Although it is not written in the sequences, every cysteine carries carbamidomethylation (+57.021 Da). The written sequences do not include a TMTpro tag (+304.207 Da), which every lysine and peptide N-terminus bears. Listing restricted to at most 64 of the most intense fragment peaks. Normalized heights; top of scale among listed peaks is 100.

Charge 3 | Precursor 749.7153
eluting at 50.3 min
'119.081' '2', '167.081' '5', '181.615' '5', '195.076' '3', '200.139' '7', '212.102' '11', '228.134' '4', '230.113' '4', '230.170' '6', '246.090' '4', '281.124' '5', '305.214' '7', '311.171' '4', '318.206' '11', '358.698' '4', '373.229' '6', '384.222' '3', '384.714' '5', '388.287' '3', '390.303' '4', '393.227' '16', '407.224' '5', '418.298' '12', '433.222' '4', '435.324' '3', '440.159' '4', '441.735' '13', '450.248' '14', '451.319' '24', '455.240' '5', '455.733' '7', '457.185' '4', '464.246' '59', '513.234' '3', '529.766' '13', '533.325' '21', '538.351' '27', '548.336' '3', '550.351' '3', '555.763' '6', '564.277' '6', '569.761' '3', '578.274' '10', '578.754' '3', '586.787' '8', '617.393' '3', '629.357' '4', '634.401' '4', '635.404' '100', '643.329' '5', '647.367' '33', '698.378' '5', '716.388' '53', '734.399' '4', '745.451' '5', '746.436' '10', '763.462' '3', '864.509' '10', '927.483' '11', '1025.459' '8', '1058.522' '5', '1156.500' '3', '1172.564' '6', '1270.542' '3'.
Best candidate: LDNS[+79.9663]PNMNITQPSK
Confidence: almost certain, 99%
Modifications: phosphorylation on S4; Molecular formula: C80[13C]14H158N21[15N]4O33PS; Error: -1.0 ppm; Backbone bonds with an ion: 11 of 13; Measured neutral mass: 2246.124 Da
Peak identities:
'119.081' '2' unassigned, '167.081' '5' unassigned, '181.615' '5' unassigned, '195.076' '3' unassigned, '200.139' '7' internal-NI-28, '212.102' '11' internal-PN, '228.134' '4' internal-NI, '230.113' '4' internal-TQ, '230.170' '6' unassigned, '246.090' '4' internal-NM, '281.124' '5' unassigned, '305.214' '7' cleaved tag, '311.171' '4' unassigned, '318.206' '11' y3^2+, '358.698' '4' unassigned, '373.229' '6' y4-18^2+, '384.222' '3' unassigned, '384.714' '5' unassigned, '388.287' '3' unassigned, '390.303' '4' a1, '393.227' '16' unassigned, '407.224' '5' unassigned, '418.298' '12' b1, '433.222' '4' unassigned, '435.324' '3' unassigned, '440.159' '4' unassigned, '441.735' '13' unassigned, '450.248' '14' unassigned, '451.319' '24' y1, '455.240' '5' unassigned, '455.733' '7' unassigned, '457.185' '4' internal-PNMN, '464.246' '59' unassigned, '513.234' '3' unassigned, '529.766' '13' unassigned, '533.325' '21' b2, '538.351' '27' y2, '548.336' '3' unassigned, '550.351' '3' unassigned, '555.763' '6' unassigned, '564.277' '6' unassigned, '569.761' '3' unassigned, '578.274' '10' unassigned, '578.754' '3' unassigned, '586.787' '8' unassigned, '617.393' '3' y3-18, '629.357' '4' b3-18, '634.401' '4' unassigned, '635.404' '100' y3, '643.329' '5' unassigned, '647.367' '33' b3, '698.378' '5' unassigned, '716.388' '53' b4-98, '734.399' '4' unassigned, '745.451' '5' y4-18, '746.436' '10' y4-17, '763.462' '3' y4, '864.509' '10' y5, '927.483' '11' b6-98, '1025.459' '8' b6, '1058.522' '5' b7-98, '1156.500' '3' b7, '1172.564' '6' b8-98, '1270.542' '3' b8.

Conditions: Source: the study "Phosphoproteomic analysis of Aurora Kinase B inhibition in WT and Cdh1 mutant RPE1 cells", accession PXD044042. This sample is of Homo sapiens origin. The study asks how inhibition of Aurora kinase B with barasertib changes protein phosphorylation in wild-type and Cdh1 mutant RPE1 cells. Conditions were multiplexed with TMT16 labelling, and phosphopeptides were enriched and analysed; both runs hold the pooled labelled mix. Sample details: strain: RPE1; material: cells; tmt mix: wild type and Cdh1 mutant, barasertib and untreated. Enzymatic digestion was performed using trypsin. Fragmentation was carried out by HCD, with Orbitrap Eclipse as the instrument.